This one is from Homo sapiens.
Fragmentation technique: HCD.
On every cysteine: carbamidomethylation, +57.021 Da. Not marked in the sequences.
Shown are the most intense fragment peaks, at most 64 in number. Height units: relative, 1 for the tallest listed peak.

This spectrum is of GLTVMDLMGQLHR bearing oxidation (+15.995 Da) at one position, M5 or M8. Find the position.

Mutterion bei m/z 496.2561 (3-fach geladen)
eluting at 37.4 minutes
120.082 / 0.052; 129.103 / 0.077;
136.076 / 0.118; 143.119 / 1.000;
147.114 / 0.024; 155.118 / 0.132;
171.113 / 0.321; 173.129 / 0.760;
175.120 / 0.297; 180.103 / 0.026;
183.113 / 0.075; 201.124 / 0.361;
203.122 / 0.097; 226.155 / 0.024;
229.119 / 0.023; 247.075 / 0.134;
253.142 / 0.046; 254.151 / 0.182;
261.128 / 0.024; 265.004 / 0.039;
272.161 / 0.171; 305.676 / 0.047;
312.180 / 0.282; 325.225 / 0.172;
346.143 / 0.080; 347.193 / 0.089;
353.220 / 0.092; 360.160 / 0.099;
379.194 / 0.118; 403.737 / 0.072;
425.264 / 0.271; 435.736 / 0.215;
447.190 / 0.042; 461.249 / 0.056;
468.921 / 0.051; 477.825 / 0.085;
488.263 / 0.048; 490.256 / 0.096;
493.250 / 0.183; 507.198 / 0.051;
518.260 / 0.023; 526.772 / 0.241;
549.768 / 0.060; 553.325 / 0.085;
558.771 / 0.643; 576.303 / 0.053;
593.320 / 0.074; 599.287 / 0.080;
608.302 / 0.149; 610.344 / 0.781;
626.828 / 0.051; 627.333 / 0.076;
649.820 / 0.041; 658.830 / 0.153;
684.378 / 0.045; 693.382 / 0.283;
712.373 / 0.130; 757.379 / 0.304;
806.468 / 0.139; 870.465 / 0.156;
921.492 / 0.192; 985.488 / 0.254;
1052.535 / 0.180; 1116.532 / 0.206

Modified at M8: GLTVMDLM(ox)GQLHR. The evidence from y7^2 at 435.736, y6 at 757.379 and y8 at 985.488 fits M8 and not M5.

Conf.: 0.99
Assignments:
y1: 175.120
y2: 312.180
y3: 425.264
y4: 553.325
y5: 610.344
y5^2: 305.676
y6: 757.379
y6^2: 379.194
y7: 870.465
y7^2: 435.736
y8: 985.488
y8^2: 493.250
y9: 1116.532
y9^2: 558.771
y10^2: 608.302
y11^2: 658.830
b2: 171.113
b3: 272.161
y5-NH3: 593.320
y6-CH4SO: 693.382
y6-CH4SO^2: 347.193
y7-CH4SO: 806.468
y7-CH4SO^2: 403.737
y8-CH4SO: 921.492
y8-CH4SO^2: 461.249
y9-CH4SO: 1052.535
y9-CH4SO^2: 526.772
y9-H2O^2: 549.768
y10-CH4SO^2: 576.303
y11-CH4SO^2: 626.828
y11-H2O^2: 649.820
b3-H2O: 254.151
b4-H2O: 353.220
b6-H2O: 599.287
b7-H2O: 712.373
a2: 143.119
p-H2O^3: 490.256
int. TV-CO: 173.129
int. TV-H2O: 183.113
int. TV: 201.124
int. DL: 229.119
int. MD: 247.075
int. LM(ox): 261.128
int. VMD: 346.143
int. MDL: 360.160
int. TVMD: 447.190
int. MDLM(ox): 507.198
y11-CH4SO^2 M+1: 627.333